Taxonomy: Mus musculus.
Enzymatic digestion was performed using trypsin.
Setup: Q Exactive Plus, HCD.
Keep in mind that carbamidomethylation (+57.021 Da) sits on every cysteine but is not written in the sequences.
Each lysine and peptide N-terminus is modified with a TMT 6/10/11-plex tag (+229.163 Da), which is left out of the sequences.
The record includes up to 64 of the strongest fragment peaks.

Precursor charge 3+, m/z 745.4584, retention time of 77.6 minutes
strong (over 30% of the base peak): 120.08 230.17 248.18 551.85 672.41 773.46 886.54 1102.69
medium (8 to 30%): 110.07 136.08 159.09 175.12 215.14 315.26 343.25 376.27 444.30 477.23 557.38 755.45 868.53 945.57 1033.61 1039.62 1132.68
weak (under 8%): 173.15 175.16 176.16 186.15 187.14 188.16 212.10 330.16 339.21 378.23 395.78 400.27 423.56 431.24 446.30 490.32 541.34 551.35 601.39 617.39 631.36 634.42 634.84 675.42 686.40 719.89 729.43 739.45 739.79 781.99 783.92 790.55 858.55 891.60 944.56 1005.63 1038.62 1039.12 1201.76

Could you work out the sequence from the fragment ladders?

Precursor m/z = 745.4584, charge = 3+, neutral mass = 2233.353 Da.

The y ions, taken from the C-terminus, build up from water plus a proton (19.018):
y1 376.27: +357.25 = K(+229.16)
y3 790.55: +414.28 = perhaps G + K(+229.16) (order unknown)
y4 891.60: +101.05 = T
y6 1102.69: +211.09 = perhaps N + P (order unknown)
y7 1201.76: +99.07 = V
Interval from the last y ion to the full peptide (MH+): 1032.60 = unidentified residues

b series read N-terminus first; origin at a proton (1.007):
b1 343.25: +342.24 = L/I with the terminal +229.16
b2 444.30: +101.05 = T
b3 557.38: +113.08 = L/I
b4 672.41: +115.03 = D
b5 773.46: +101.05 = T
b6 886.54: +113.08 = L/I
b7 1033.61: +147.07 = F
b8 1132.68: +99.07 = V

Putting the steps together: LTLDTLFV{211.09}T{414.28}K. This is not a full sequence. I and L are not distinguished.

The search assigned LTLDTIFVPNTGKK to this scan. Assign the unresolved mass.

PN accounts for the 211.09 gap (calc. 211.096).
GK(tmt) accounts for the 414.28 gap (calc. 414.279).
Calculated mass 2233.365 Da; observed 2233.353 Da.

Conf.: near certain, 99%
Fragment matches: F immonium 120.08; int TL-CO 187.14; int PN 212.10; int TL 215.14; intact tag 230.17; a1 315.26; int TLD 330.16; b1 343.25; y1 376.27; y3++ 395.78; b2 444.30; y4++ 446.30; int DTIF 477.23; y6++ 551.85; b3 557.38; y7++ 601.39; b4 672.41; p-H2O+++ 739.45; p-NH3+++ 739.79; b5-H2O 755.45; b5 773.46; y10++ 781.99; y3 790.55; a6 858.55; b6-H2O 868.53; b6 886.54; y4 891.60; b7 1033.61; y6 1102.69; b8 1132.68; y7 1201.76